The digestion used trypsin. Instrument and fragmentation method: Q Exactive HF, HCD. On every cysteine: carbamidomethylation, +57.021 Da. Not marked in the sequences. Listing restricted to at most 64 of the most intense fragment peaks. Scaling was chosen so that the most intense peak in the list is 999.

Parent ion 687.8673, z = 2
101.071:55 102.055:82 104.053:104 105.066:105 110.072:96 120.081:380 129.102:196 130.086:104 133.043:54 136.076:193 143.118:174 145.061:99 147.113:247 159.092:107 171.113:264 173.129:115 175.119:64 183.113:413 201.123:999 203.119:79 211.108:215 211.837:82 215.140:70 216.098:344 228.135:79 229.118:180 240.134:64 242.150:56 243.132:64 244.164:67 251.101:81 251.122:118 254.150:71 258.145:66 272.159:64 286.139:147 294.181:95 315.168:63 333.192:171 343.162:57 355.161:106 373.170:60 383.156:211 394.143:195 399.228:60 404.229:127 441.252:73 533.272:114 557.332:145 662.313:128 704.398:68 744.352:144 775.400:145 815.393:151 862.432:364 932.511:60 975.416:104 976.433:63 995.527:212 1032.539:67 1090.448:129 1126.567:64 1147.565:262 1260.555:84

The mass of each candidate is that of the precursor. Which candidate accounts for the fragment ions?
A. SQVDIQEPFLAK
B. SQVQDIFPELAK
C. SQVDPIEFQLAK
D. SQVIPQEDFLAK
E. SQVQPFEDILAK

SQVQDIFPELAK, choice B.

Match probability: 99%
Fragment assignments: 101.071 is immonium Q, 102.055 is immonium E, 120.081 is immonium F, 129.102 is y1-18, 130.086 is y1-17, 147.113 is y1, 201.123 is y2-17, 216.098 is b2, 315.168 is b3, 343.162 is int. VQD, 557.332 is y5, 704.398 is y6, 932.511 is y8